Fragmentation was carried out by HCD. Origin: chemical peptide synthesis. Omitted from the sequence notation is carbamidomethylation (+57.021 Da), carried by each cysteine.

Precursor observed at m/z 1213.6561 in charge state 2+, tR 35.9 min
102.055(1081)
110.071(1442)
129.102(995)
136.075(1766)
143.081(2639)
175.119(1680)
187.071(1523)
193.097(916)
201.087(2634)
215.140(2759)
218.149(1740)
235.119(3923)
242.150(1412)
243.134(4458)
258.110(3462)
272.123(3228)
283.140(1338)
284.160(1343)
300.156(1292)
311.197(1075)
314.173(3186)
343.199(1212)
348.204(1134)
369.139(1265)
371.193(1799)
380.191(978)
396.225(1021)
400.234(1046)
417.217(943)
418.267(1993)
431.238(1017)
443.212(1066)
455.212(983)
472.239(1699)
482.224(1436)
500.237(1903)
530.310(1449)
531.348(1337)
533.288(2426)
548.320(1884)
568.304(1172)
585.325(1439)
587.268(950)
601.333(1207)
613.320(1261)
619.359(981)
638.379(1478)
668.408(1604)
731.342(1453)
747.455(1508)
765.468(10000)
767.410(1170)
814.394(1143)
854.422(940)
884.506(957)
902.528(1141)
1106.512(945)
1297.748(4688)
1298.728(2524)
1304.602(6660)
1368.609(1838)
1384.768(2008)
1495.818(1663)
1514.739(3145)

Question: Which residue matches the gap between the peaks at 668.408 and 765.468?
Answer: Spacing 97.060 -> proline (P), residue mass 97.053.

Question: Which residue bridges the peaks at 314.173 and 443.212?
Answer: Between the peaks lies a gap of 129.039, matching glutamate (E), for which the residue mass is 129.043.

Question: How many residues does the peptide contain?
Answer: 23 residues.

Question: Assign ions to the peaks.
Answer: [(218.149, "y2"), (418.267, "y4"), (531.348, "y5"), (668.408, "y6"), (765.468, "y7"), (902.528, "y8"), (1297.748, "y12"), (1384.768, "y13"), (243.134, "b2"), (314.173, "b3"), (443.212, "b4"), (500.237, "b5"), (613.320, "b6"), (129.102, "y1-H2O"), (747.455, "y7-H2O"), (884.506, "y8-H2O"), (1495.818, "y14-NH3"), (482.224, "b5-H2O"), (215.140, "a2"), (472.239, "a5"), (585.325, "a6"), (258.110, "int. AEG"), (283.140, "int. PGQ"), (300.156, "int. EGL"), (343.199, "int. TLQ"), (348.204, "int. LHP"), (371.193, "int. AEGL"), (396.225, "int. PGQL"), (548.320, "int. PHLTV"), (619.359, "int. PHLTVA"), (102.055, "imm. E"), (110.071, "imm. H")]

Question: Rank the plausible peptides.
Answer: LEAEGLSTLQSPGQLHPHLTVAK 0.99